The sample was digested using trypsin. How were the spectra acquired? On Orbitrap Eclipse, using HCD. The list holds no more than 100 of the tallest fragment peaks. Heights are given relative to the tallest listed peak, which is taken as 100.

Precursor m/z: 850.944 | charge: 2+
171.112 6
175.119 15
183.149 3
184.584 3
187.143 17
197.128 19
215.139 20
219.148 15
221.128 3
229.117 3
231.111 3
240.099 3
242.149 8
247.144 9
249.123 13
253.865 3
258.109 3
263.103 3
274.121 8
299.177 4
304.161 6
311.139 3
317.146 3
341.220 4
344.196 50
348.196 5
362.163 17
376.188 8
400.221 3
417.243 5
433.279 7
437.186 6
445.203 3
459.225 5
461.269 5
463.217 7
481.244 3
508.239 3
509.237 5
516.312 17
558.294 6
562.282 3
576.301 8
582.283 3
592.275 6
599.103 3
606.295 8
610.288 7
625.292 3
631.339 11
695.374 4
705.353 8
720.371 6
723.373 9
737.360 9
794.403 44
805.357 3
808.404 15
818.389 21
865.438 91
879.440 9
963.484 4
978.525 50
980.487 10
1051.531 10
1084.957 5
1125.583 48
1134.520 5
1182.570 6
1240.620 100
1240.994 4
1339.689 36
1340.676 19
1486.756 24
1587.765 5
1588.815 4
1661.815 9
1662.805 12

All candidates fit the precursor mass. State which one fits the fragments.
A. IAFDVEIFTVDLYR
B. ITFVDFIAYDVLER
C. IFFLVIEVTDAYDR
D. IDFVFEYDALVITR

Option: B; peptide: ITFVDFIAYDVLER.

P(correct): 99%
Marked peaks: y1+ 175.119 | a2+ 187.143 | b2-H2O+ 197.128 | b2+ 215.139 | int. FV-CO 219.148 | int. TF-CO 221.128 | int. TF-H2O 231.111 | int. FV 247.144 | int. TF 249.123 | int. DF 263.103 | y2+ 304.161 | b3-H2O+ 344.196 | int. DFI 376.188 | y3-NH3+ 400.221 | y3+ 417.243 | a4+ 433.279 | b4+ 461.269 | int. TFVD 463.217 | int. FVDF 509.237 | y4+ 516.312 | b5-H2O+ 558.294 | b5+ 576.301 | y5+ 631.339 | a6+ 695.374 | b6-H2O+ 705.353 | b6+ 723.373 | y6+ 794.403 | y7+ 865.438 | y8+ 978.525 | y9+ 1125.583 | y10+ 1240.620 | y11+ 1339.689 | y12+ 1486.756